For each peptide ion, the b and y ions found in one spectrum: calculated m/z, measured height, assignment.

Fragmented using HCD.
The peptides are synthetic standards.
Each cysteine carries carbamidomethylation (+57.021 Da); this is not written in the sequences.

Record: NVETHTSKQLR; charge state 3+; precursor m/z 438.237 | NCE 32
732.436 = 100 (y6)
485.775 = 55 (y8²⁺)
631.389 = 54 (y5)
550.296 = 51 (y9²⁺)
435.251 = 49 (y7²⁺)
175.119 = 45 (y1)
416.262 = 40 (y3)
544.357 = 22 (y4)
599.831 = 14 (y10²⁺)
214.119 = 11 (b2)

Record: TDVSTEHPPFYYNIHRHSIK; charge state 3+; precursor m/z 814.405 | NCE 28
836.441 = 100 (y13²⁺)
904.971 = 34 (y14²⁺)
1063.532 = 27 (y17²⁺)
770.332 = 20 (b7)
217.082 = 13 (b2)
1020.016 = 11 (y16²⁺)
969.492 = 9 (y15²⁺)
316.150 = 7 (b3)
1113.066 = 7 (y18²⁺)
777.448 = 6 (y6)
787.915 = 6 (y12²⁺)
640.389 = 5 (y5)
1148.051 = 5 (b19²⁺)
633.273 = 5 (b6)
147.113 = 3 (y1)
484.288 = 2 (y4)
403.182 = 2 (b4)
347.229 = 2 (y3)
260.197 = 1 (y2)

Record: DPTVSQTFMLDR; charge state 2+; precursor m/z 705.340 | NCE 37
997.477 = 100 (y8)
175.119 = 55 (y1)
314.135 = 43 (b3)
1096.546 = 27 (y9)
213.087 = 26 (b2)
1197.593 = 24 (y10)
782.387 = 23 (y6)
910.445 = 17 (y7)
681.339 = 13 (y5)
534.270 = 10 (y4)
290.146 = 7 (y2)
403.230 = 6 (y3)
413.203 = 5 (b4)

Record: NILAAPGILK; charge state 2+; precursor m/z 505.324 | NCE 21
782.513 = 100 (y8)
228.134 = 51 (b2)
669.429 = 43 (y7)
341.218 = 20 (b3)
598.392 = 17 (y6)
527.355 = 13 (y5)
412.255 = 7 (b4)
391.760 = 5 (y8²⁺)
260.197 = 3 (y2)
483.293 = 3 (b5)
448.302 = 2 (y9²⁺)
147.113 = 2 (y1)
750.451 = 1 (b8)

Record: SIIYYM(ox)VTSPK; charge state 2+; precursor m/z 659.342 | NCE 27
1004.476 = 100 (y8)
201.123 = 79 (b2)
841.412 = 74 (y7)
1117.560 = 58 (y9)
314.207 = 35 (b3)
331.198 = 27 (y3)
559.284 = 25 (y9²⁺)
678.349 = 20 (y6)
244.166 = 15 (y2)
432.245 = 11 (y4)
502.742 = 11 (y8²⁺)
531.314 = 8 (y5)
421.210 = 8 (y7²⁺)
477.271 = 4 (b4)
787.370 = 2 (b6)
147.113 = 2 (y1)
886.438 = 1 (b7)
640.334 = 1 (b5)
615.826 = 1 (y10²⁺)

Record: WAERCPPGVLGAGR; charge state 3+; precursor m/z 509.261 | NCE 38
360.199 = 100 (y4)
473.283 = 83 (y5)
670.349 = 43 (y13²⁺)
175.119 = 30 (y1)
629.373 = 30 (y7)
726.426 = 29 (y8)
954.425 = 21 (b8)
634.830 = 15 (y12²⁺)
703.298 = 14 (b5)
823.478 = 13 (y9)
572.352 = 13 (y6)
303.178 = 12 (y3)
543.267 = 10 (b4)
570.309 = 9 (y11²⁺)
400.679 = 9 (b6²⁺)
412.243 = 9 (y9²⁺)
232.140 = 5 (y2)
352.153 = 5 (b5²⁺)
1053.493 = 4 (b9)
258.124 = 4 (b2)
363.716 = 4 (y8²⁺)
983.509 = 4 (y10)
477.716 = 3 (b8²⁺)
237.145 = 3 (y5²⁺)
527.250 = 2 (b9²⁺)
449.205 = 1 (b7²⁺)
152.092 = 1 (y3²⁺)

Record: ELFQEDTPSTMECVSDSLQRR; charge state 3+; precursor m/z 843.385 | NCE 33
833.388 = 100 (y14²⁺)
883.912 = 98 (y15²⁺)
941.425 = 57 (y16²⁺)
1005.946 = 55 (y17²⁺)
659.395 = 42 (y5)
243.134 = 39 (b2)
175.119 = 23 (y1)
1069.976 = 23 (y18²⁺)
1143.510 = 19 (y19²⁺)
784.861 = 14 (y13²⁺)
560.780 = 12 (y9²⁺)
741.345 = 12 (y12²⁺)
690.822 = 9 (y11²⁺)
330.201 = 7 (y5²⁺)
625.301 = 5 (y10²⁺)
390.202 = 3 (b3)
1120.553 = 3 (y9)
518.261 = 2 (b4)

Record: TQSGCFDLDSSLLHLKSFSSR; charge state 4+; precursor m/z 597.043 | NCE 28
738.894 = 100 (y13²⁺)
681.380 = 58 (y12²⁺)
795.436 = 32 (y14²⁺)
796.293 = 31 (b7)
852.949 = 24 (y15²⁺)
719.353 = 20 (y19³⁺)
637.864 = 20 (y11²⁺)
230.114 = 18 (b2)
534.198 = 17 (b5)
926.484 = 16 (y16²⁺)
594.348 = 10 (y10²⁺)
481.264 = 9 (y8²⁺)
537.806 = 9 (y9²⁺)
583.283 = 8 (y5)
711.378 = 6 (y6)
454.589 = 6 (y12³⁺)
961.521 = 6 (y8)
824.462 = 5 (y7)
492.932 = 5 (y13³⁺)
681.266 = 4 (b6)
671.335 = 4 (y17³⁺)
317.146 = 3 (b3)
530.626 = 3 (y14³⁺)
690.342 = 2 (y18³⁺)
1074.605 = 2 (y9)
617.992 = 2 (y16³⁺)
1024.404 = 1 (b9)
349.183 = 1 (y3)
175.119 = 1 (y1)
374.167 = 1 (b4)
356.193 = 1 (y6²⁺)
568.969 = 1 (y15³⁺)
496.251 = 1 (y4)
425.579 = 1 (y11³⁺)

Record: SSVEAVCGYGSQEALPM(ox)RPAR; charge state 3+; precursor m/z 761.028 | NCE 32
854.898 = 100 (y15²⁺)
774.883 = 71 (y14²⁺)
904.433 = 61 (y16²⁺)
743.398 = 57 (y6)
939.951 = 54 (y17²⁺)
1004.472 = 49 (y18²⁺)
664.841 = 28 (y12²⁺)
175.119 = 21 (y1)
474.219 = 20 (b5)
274.140 = 19 (b3)
175.071 = 18 (b2)
403.182 = 16 (b4)
573.288 = 11 (b6)
746.372 = 10 (y13²⁺)
343.209 = 8 (y3)

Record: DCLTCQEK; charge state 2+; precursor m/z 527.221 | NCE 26
778.376 = 100 (y6)
665.292 = 98 (y5)
276.065 = 78 (b2)
564.245 = 30 (y4)
389.149 = 14 (b3)
469.707 = 9 (y7²⁺)
147.113 = 9 (y1)
404.214 = 8 (y3)
490.197 = 7 (b4)
276.155 = 7 (y2)
907.328 = 3 (b7)
389.692 = 2 (y6²⁺)
650.227 = 1 (b5)

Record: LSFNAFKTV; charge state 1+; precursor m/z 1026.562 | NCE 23
909.483 = 100 (b8)
808.435 = 66 (b7)
680.340 = 41 (b6)
347.229 = 24 (y3)
494.297 = 23 (y4)
533.272 = 22 (b5)

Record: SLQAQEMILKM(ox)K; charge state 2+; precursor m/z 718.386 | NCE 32
1107.590 = 100 (y9)
329.182 = 94 (b3)
201.123 = 93 (b2)
294.148 = 91 (y2)
422.243 = 82 (y3)
535.327 = 70 (y4)
908.494 = 57 (y7)
400.219 = 48 (b4)
1036.553 = 45 (y8)
618.328 = 41 (y10²⁺)
779.452 = 38 (y6)
648.411 = 32 (y5)
1235.649 = 23 (y10)
147.113 = 22 (y1)
657.320 = 22 (b6)
554.299 = 19 (y9²⁺)
528.278 = 13 (b5)
788.361 = 13 (b7)
674.870 = 11 (y11²⁺)
901.445 = 10 (b8)
518.780 = 6 (y8²⁺)
1014.529 = 3 (b9)

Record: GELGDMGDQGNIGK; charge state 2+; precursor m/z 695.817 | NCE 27
1091.479 = 100 (y11)
788.390 = 93 (y8)
602.785 = 60 (y12²⁺)
919.430 = 49 (y9)
204.134 = 48 (y2)
187.071 = 44 (b2)
1034.457 = 33 (y10)
616.341 = 21 (y6)
488.283 = 20 (y5)
300.155 = 17 (b3)
1204.563 = 17 (y12)
731.368 = 15 (y7)
317.218 = 12 (y3)
472.204 = 9 (b5)
1187.500 = 8 (b12)
357.177 = 7 (b4)
147.113 = 6 (y1)
1074.416 = 6 (b11)
431.261 = 5 (y4)
546.243 = 4 (y11²⁺)
460.219 = 4 (y9²⁺)
775.293 = 4 (b8)
517.732 = 4 (y10²⁺)
660.266 = 2 (b7)
903.351 = 2 (b9)
667.306 = 1 (y13²⁺)

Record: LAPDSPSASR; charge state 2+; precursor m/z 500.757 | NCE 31
408.696 = 100 (y8²⁺)
604.305 = 23 (y6)
816.385 = 20 (y8)
517.273 = 17 (y5)
719.332 = 15 (y7)
185.128 = 8 (b2)
444.215 = 8 (y9²⁺)
175.119 = 4 (y1)
420.220 = 2 (y4)
302.656 = 2 (y6²⁺)
259.140 = 1 (y5²⁺)